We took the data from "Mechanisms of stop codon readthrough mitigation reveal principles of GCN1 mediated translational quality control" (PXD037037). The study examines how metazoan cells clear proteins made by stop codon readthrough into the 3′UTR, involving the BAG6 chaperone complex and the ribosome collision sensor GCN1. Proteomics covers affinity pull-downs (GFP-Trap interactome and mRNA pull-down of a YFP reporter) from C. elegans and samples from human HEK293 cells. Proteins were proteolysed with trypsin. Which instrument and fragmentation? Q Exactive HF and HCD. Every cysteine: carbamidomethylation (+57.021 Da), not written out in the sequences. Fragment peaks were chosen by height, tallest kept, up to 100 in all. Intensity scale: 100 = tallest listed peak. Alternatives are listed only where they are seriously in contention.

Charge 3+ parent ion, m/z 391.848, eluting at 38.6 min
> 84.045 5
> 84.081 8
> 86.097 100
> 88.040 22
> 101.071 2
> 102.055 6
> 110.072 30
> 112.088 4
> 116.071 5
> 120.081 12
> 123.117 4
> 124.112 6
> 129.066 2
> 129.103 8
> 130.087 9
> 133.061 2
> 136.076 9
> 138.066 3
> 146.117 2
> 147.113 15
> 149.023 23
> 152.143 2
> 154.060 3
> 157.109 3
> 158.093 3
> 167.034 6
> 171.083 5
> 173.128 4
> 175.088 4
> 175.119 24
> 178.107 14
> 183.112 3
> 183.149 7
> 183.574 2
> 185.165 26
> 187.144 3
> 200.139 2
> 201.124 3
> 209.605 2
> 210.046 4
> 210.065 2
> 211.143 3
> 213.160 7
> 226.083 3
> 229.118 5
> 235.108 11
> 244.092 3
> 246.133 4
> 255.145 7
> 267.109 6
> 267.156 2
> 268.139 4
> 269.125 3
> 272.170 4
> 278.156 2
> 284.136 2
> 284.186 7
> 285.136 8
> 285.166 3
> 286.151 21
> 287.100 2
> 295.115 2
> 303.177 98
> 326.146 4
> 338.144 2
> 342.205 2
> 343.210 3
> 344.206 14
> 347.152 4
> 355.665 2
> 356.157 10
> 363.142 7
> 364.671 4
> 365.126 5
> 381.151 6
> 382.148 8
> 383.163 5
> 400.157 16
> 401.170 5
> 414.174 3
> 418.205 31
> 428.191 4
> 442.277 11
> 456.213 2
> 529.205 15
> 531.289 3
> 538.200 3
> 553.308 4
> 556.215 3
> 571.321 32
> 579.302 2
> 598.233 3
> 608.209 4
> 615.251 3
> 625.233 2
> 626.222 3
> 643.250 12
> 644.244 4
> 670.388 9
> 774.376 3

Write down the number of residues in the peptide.
9 residues long.

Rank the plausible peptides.
DFHENLDQR
Chance of being right: 0.99
Next best: nothing close

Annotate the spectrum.
175.12 y1+
303.18 y2+
418.21 y3+
209.61 y3++
531.29 y4+
774.38 y6+
529.21 b4+
643.25 b5+
157.11 y1-H2O+
158.09 y1-NH3+
285.17 y2-H2O+
286.15 y2-NH3+
382.15 b3-H2O+
625.23 b5-H2O+
626.22 b5-NH3+
88.04 a1+
235.11 a2+
615.25 a5+
201.12 int LD-CO
226.08 int EN-H2O
229.12 int LD
244.09 int EN
267.11 int HE
285.14 int FH
363.14 int HEN-H2O
381.15 int HEN
414.17 int FHE
84.05 imm. E-H2O
86.10 imm. L/I
101.07 imm. Q
102.06 imm. E
110.07 imm. H
112.09 imm. R-NH3
120.08 imm. F

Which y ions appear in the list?
y1, y2, y3, y4 and y6.

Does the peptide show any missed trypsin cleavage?
It has none.

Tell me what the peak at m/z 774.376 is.
The signal at m/z 774.376 corresponds to y6+, namely the last 6 residues (ENLDQR), charge 1+.